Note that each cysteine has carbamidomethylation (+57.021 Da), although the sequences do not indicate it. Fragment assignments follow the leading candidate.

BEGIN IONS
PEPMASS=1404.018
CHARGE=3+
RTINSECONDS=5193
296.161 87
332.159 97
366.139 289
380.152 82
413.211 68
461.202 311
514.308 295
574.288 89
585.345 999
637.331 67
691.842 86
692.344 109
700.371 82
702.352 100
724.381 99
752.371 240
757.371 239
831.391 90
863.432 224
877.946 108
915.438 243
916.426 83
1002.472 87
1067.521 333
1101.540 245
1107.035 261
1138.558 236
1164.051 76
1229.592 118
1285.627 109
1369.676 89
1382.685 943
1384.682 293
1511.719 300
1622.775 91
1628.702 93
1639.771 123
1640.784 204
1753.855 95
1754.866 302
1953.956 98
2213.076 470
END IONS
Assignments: 514.308 y_4 | 585.345 y_5 | 700.371 y_6 | 863.432 y_7 | 1067.521 y_9 | 1138.558 y_10 | 1285.627 y_11 | 1382.685 y_12 | 691.842 y_12^2 | 1511.719 y_13 | 1639.771 y_14 | 1107.035 y_19^2 | 1369.676 y_24^2 | 296.161 int PPT | 332.159 int PYA | 413.211 int QGNL | 461.202 int PYAE | 574.288 int PYAEI | 692.344 y_12^2+i | 1640.784 y_14+i
Potential peptides:
1. DQPPTWGNVYSVQGNLQLPYAEIQEPFAGFYDAPNKR 90%
PTMs: none | Chemical formula: C193H277N49O58 | Calculated monoisotopic mass: 4209.0232 Da | Explained intensity: 58% | Source protein: Counting factor associated protein D (DPMN_137614, A0A9D4JHU1) | Position in protein: 32-68 | Protein's organism: Dreissena polymorpha | Neutral mass: 4209.032 Da | Specificity: one end was not made by the enzyme | Order taken from the database: D1-Q13, G14-L18, P19-I23, G29-F30, P34-R37

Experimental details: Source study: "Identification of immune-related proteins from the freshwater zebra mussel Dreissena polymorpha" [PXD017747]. The sample is from Dreissena polymorpha. The digest was prepared with trypsin. Instrument: Q Exactive HF.